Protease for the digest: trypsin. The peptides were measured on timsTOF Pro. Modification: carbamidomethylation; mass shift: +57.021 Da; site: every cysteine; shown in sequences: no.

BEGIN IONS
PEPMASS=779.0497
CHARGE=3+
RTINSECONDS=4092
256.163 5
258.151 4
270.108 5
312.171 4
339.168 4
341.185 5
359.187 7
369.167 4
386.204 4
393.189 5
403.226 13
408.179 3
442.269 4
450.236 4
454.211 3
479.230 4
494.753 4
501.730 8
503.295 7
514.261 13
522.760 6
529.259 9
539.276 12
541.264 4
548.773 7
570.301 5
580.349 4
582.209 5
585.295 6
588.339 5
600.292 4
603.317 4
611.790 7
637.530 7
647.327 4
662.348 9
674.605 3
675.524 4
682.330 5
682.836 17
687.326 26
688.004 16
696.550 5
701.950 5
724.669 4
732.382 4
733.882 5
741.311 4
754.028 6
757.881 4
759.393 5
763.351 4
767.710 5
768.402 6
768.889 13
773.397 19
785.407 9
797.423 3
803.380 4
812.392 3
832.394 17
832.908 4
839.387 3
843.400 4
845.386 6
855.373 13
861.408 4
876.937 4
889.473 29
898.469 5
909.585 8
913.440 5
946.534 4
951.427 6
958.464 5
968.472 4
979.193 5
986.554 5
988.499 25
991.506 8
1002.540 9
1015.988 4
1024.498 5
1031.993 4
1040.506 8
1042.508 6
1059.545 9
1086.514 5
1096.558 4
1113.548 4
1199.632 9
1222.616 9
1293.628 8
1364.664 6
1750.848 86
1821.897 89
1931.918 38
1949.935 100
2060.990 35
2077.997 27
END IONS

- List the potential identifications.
  GSLQQASEAVAAYAGEDLAERAK
Estimated probability: 0.99

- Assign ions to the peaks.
  - 369.17: b4-NH3
- 386.20: b4
- 494.75: y9(2+)
- 503.30: y4
- 514.26: b5
- 585.30: b6
- 647.33: y12(2+)
- 682.84: y13(2+)
- 732.38: y14(2+)
- 759.39: y15-NH3(2+)
- 785.41: y7-NH3
- 855.37: b9-NH3
- 988.50: y9
- 1024.50: b11-H2O
- 1042.51: b11
- 1059.55: y10
- 1086.51: b22-NH3(2+)
- 1113.55: b12
- 1222.62: y11
- 1293.63: y12
- 1364.66: y13
- 1750.85: y17
- 1821.90: y18
- 1931.92: y19-H2O
- 1949.94: y19
- 2060.99: y20-NH3
- 2078.00: y20

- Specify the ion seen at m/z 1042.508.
  The ion b11 gives the peak at m/z 1042.508; it corresponds to the first 11 residues (GSLQQASEAVA), charge 1+.

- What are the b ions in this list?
  b4, b5, b6, b11 and b12.

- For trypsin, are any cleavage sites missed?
  Yes, 1: after R21.

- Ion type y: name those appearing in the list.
  y4, y9, y10, y11, y12, y13, y14, y17, y18, y19 and y20.